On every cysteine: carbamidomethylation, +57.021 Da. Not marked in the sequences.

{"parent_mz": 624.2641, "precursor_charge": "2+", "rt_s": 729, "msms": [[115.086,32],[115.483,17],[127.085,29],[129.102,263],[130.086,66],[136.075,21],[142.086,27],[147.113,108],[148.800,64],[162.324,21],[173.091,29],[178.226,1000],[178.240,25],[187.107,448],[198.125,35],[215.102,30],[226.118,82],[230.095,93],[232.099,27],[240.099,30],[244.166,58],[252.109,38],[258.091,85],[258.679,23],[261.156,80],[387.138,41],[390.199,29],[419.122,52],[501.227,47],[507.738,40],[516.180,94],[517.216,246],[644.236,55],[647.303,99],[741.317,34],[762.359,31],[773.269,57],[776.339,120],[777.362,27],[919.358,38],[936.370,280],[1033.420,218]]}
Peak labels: a2 at 187.107, y7 at 936.370, y1-H2O at 129.102, y8++ at 517.216, y8 at 1033.420, y6 at 776.339, y1 at 147.113, y5 at 647.303, internal-PC-CO at 230.095, internal-PC at 258.091, y2 at 261.156, y1-NH3 at 130.086, internal-PCEEQ at 644.236, internal-CEE at 419.122, y4-NH3 at 501.227, b2 at 215.102, y3 at 390.199
Matches: {"DVPCEEQENK": 0.99}
Modified residues: only the fixed ones | Formula: C49H78N14O22S | Calculated monoisotopic mass: 1246.5136 Da | Precursor error: +0.1 ppm | Bonds covered: 7 of 9 | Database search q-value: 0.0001 | Residues whose order the peaks leave open: D1-V2, E6-Q7

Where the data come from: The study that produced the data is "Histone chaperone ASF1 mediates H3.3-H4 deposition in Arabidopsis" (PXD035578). Organism(s): Arabidopsis thaliana. Sample details: strain: Col-0; method: IP-MS, 140 min gradient, Orbitrap. The protease here was trypsin. The experiment used HCD for fragmentation.